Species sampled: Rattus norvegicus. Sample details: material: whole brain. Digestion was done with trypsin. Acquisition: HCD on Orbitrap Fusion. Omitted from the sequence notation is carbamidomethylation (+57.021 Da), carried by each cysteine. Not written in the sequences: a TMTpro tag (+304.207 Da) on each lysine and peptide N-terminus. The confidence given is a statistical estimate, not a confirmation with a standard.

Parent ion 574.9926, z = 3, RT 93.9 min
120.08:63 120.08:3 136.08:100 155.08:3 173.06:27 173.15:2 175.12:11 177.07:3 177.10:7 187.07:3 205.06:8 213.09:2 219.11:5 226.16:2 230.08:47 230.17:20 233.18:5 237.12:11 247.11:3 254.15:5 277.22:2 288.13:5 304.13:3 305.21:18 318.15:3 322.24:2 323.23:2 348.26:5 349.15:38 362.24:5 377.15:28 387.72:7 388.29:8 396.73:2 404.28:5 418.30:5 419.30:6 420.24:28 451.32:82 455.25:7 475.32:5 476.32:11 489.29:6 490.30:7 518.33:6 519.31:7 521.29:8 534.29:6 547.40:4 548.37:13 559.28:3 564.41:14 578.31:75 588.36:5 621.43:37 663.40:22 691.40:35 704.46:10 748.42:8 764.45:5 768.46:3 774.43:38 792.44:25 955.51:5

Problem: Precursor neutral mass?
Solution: The calculation (m/z − 1.00728) × 3 returns 1721.956 Da.

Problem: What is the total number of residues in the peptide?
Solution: 10 amino acid residues.

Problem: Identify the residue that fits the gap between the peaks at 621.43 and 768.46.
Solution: It works out to 147.03, which fits methionine (M) with oxidation (residue mass 147.04).

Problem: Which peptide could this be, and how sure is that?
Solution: DTGITYM[+15.9949]GIK
ID confidence: 0.99

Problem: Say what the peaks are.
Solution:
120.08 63 ?
120.08 3 ?
136.08 100 immonium Y
155.08 3 ?
173.06 27 ?
173.15 2 ?
175.12 11 ?
177.07 3 int. M[+15.9949]G-28
177.10 7 ?
187.07 3 ?
205.06 8 int. M[+15.9949]G
213.09 2 ?
219.11 5 ?
226.16 2 ?
230.08 47 ?
230.17 20 ?
233.18 5 ?
237.12 11 ?
247.11 3 ?
254.15 5 ?
277.22 2 ?
288.13 5 ?
304.13 3 ?
305.21 18 cleaved tag
318.15 3 int. M[+15.9949]GI
322.24 2 ?
323.23 2 ?
348.26 5 ?
349.15 38 ?
362.24 5 ?
377.15 28 ?
387.72 7 ?
388.29 8 ?
396.73 2 ?
404.28 5 ?
418.30 5 ?
419.30 6 ?
420.24 28 b1
451.32 82 y1
455.25 7 ?
475.32 5 ?
476.32 11 ?
489.29 6 ?
490.30 7 ?
518.33 6 ?
519.31 7 ?
521.29 8 b2
534.29 6 ?
547.40 4 ?
548.37 13 ?
559.28 3 ?
564.41 14 y2
578.31 75 b3
588.36 5 ?
621.43 37 y3
663.40 22 a4
691.40 35 b4
704.46 10 y4-64
748.42 8 ?
764.45 5 a5
768.46 3 y4
774.43 38 b5-18
792.44 25 b5
955.51 5 b6

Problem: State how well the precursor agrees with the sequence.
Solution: Computed m/z 574.9912, giving +2.4 ppm error.

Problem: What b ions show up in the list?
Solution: b1, b2, b3, b4, b5 and b6.